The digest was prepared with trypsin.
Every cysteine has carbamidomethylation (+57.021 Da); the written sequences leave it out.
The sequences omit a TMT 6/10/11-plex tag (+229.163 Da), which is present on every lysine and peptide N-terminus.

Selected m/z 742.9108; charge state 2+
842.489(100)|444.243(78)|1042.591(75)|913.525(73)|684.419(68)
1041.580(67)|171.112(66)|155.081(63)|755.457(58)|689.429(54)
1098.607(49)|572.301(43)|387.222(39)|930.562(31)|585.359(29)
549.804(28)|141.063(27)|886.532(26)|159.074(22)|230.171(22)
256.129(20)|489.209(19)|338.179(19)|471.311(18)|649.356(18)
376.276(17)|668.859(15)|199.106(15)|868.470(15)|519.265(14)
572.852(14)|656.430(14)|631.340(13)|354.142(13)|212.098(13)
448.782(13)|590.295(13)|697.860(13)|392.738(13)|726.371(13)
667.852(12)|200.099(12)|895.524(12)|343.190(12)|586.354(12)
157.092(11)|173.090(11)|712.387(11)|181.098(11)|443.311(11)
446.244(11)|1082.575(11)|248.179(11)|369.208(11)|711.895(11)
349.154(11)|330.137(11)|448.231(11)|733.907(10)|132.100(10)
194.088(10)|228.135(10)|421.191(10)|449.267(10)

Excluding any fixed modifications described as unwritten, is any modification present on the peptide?
Modifications to report: none.

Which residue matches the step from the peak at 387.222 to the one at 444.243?
Gap: 57.021 | Match: glycine (G) | Residue mass: 57.021

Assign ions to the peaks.
132.10 = y1, 387.22 = y4, 444.24 = y5, 572.30 = y6, 471.31 = b3, 585.36 = b4, 684.42 = b5, 755.46 = b6, 842.49 = b7, 913.53 = b8, 1041.58 = b9, 1098.61 = b10, 171.11 = y2-H2O, 369.21 = y4-H2O, 895.52 = b8-H2O, 443.31 = a3, 656.43 = a5, 733.91 = parent-H2O²⁺, 155.08 = GP internal, 159.07 = AS internal, 199.11 = PT internal, 256.13 = GPT internal, 230.17 = intact tag, 1042.59 = b9 13C

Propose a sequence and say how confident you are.
LGANVASAQGPTGL
Probability: 99%

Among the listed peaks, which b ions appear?
b3, b4, b5, b6, b7, b8, b9 and b10.

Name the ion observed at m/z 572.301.
The ion at m/z 572.301 is y6, corresponding to the last 6 residues (QGPTGL), charge 1+.

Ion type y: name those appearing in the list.
y1, y4, y5 and y6.

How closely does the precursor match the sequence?
Referenced to the computed m/z of 742.9171, the error is -8.5 ppm.